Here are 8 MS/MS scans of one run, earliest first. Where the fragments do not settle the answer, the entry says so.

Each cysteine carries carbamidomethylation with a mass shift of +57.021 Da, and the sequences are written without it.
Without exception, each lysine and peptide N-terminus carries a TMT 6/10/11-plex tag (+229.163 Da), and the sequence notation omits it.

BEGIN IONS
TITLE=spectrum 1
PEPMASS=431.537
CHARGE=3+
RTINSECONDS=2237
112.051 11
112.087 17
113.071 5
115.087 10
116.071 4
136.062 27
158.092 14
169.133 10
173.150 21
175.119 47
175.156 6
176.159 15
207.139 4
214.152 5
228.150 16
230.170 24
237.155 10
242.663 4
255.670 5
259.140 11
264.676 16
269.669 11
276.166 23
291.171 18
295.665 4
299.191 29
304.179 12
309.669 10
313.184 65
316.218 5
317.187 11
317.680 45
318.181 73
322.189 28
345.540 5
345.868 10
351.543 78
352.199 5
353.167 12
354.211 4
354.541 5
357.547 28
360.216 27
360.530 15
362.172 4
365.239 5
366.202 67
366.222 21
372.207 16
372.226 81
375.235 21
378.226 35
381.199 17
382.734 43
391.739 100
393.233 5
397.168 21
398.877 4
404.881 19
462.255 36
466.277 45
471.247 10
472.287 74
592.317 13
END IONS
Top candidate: S[Phospho]SS[Phospho]VAPVTR
Reliability: very low, 30%
Other candidates: S[Phospho]S[Phospho]SVAPVTR (very low, 15%); something else (low, 55%)
The peaks do not settle the modification site.
Ions assigned for the leading candidate: imm R-NH3 112.087, y1-NH3 158.092, y1 175.119, whole tag 230.170, y2-NH3 259.140, y2 276.166, y6-NH3++ 313.184, y3 375.235, b1 397.168, parent-H3PO4+++ 398.877, y4 472.287

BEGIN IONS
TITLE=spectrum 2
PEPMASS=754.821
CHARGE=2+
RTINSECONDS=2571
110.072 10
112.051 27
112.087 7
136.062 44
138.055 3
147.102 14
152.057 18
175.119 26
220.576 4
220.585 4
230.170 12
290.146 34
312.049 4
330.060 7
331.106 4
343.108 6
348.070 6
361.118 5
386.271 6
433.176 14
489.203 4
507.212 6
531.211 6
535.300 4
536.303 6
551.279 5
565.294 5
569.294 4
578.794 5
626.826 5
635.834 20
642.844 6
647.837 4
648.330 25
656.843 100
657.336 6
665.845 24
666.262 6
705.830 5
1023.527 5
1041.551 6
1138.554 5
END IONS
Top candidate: unknown

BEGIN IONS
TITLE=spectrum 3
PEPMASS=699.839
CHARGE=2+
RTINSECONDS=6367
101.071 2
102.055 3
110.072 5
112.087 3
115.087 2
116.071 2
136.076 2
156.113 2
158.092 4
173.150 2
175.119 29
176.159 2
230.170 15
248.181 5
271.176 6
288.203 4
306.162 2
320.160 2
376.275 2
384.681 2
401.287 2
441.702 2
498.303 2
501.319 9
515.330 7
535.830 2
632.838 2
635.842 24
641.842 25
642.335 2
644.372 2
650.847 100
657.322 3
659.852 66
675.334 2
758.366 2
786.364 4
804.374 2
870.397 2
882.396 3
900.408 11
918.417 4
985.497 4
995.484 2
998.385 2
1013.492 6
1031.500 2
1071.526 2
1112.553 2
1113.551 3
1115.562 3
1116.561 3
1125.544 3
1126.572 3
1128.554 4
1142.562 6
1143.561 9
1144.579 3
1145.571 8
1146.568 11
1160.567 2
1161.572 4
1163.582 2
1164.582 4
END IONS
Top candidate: S[Phospho]NQMNNILR
Reliability: low, 60%
Other candidates: something else (low, 40%)
Ions assigned: imm Q 101.071, imm R-NH3 112.087, y1-NH3 158.092, y1 175.119, whole tag 230.170, y2-NH3 271.176, y2 288.203, y3 401.287, y4-NH3 498.303, y4 515.330, parent-H3PO4++ 650.847

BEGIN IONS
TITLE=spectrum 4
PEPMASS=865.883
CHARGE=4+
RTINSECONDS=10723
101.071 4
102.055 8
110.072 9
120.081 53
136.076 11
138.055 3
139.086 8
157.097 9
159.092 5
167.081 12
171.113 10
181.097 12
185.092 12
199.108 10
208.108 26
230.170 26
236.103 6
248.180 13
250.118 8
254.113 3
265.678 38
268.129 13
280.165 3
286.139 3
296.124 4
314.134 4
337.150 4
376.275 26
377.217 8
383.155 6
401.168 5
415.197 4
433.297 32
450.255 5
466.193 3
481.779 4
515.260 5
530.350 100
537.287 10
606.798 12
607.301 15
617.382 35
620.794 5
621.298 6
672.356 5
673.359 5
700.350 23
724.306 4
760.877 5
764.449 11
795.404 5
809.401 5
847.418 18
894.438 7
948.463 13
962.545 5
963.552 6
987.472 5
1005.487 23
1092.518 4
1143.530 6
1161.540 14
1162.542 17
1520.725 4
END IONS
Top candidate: unidentified

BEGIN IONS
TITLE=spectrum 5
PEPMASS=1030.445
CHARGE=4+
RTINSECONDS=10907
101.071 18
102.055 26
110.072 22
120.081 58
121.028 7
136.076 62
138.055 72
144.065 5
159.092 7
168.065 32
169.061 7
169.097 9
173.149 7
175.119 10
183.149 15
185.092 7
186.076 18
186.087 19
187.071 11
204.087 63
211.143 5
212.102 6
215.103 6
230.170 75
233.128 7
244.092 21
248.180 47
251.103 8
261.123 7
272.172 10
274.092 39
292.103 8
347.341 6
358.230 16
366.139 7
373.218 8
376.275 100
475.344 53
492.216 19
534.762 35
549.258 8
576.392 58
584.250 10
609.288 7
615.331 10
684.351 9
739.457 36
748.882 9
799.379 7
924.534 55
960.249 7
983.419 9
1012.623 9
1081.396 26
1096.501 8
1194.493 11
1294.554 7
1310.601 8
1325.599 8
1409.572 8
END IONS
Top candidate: not identified

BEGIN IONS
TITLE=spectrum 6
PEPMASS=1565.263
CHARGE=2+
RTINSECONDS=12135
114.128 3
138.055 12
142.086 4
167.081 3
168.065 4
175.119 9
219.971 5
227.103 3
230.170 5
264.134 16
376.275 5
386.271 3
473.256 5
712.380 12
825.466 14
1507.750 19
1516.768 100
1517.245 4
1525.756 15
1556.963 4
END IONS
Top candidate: no peptide assigned

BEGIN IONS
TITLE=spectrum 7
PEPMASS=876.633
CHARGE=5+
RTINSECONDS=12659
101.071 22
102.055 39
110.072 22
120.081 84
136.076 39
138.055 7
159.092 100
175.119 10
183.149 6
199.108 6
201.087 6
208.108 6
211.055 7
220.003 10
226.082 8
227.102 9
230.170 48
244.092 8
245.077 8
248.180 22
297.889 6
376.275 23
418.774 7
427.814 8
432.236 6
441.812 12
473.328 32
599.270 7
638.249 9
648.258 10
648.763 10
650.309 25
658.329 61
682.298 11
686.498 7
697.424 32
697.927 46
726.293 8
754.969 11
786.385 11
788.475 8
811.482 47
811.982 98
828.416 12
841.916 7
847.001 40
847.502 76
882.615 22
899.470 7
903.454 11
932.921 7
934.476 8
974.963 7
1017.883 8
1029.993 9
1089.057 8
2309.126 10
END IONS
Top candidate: unassigned

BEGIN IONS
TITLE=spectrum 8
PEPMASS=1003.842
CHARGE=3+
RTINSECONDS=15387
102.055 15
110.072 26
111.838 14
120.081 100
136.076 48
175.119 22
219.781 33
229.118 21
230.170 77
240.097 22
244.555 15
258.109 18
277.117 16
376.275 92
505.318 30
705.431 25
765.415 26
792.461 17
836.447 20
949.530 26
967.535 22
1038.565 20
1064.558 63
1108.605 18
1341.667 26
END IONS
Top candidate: not identified
Part of the spectrum fits: LCYVALDFEQEMATAASSSSLEK/3 at m/z 1003.51, with y1 376.275, y2 505.318, y4 705.431, b4 765.415, y5 792.461, b7 1064.558, y9 1108.605

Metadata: Sample from Mus musculus. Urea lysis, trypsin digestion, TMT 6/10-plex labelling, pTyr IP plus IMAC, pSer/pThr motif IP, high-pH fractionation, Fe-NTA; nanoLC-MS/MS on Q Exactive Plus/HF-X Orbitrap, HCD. Conditions of this sample: method: TMT labelled, phosphopeptide enrichment, LC-MS/MS. Proteolytic enzyme: trypsin. The experiment used HCD for fragmentation.